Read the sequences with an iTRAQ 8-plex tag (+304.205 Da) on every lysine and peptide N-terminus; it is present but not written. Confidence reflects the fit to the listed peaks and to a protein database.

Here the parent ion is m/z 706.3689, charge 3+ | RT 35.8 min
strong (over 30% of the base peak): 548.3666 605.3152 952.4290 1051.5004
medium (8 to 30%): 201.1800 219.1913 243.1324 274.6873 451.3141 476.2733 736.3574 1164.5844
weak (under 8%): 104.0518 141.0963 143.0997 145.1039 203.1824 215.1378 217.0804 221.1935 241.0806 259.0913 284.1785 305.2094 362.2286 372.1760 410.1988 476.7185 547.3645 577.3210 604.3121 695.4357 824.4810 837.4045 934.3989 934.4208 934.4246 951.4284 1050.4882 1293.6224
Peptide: GNEMTDVLEEFPK [high, 99%]
Mass error: -5.8 ppm
Share of listed intensity explained: 82%
Cleavages seen: 12 of 12
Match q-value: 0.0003
Protein's organism: Thermococcus eurythermalis
Order not shown by the fragments: none
Fragment matches: 104.0518 [immonium M]; 215.1378 [int LE-CO]; 217.0804 [int TD]; 241.0806 [int EE-H2O]; 243.1324 [int LE]; 259.0913 [int EE]; 274.6873 [y_2 2+]; 305.2094 [whole tag]; 362.2286 [b_1]; 372.1760 [int LEE]; 451.3141 [y_1]; 476.2733 [b_2]; 548.3666 [y_2]; 577.3210 [a_3]; 605.3152 [b_3]; 695.4357 [y_3]; 736.3574 [b_4]; 824.4810 [y_4]; 837.4045 [b_5]; 934.4246 [b_6-H2O]; 952.4290 [b_6]; 1051.5004 [b_7]; 1164.5844 [b_8]; 1293.6224 [b_9]

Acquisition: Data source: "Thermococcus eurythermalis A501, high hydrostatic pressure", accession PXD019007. The sample derives from Thermococcus eurythermalis. Cells lysed in urea/thiourea/CHAPS, reduced, alkylated, acetone precipitated, trypsin digested, 8-plex iTRAQ labelled, pooled, SCX fractionated into 20 fractions; nano-LC C18 35 min gradient, TripleTOF 5600 IDA. Conditions of this sample: strain: A501; material: cells; medium: Thermococcales rich medium; genome: CP008887-CP008888. The peptides come from proteins digested with trypsin. These spectra were measured on TripleTOF 5600.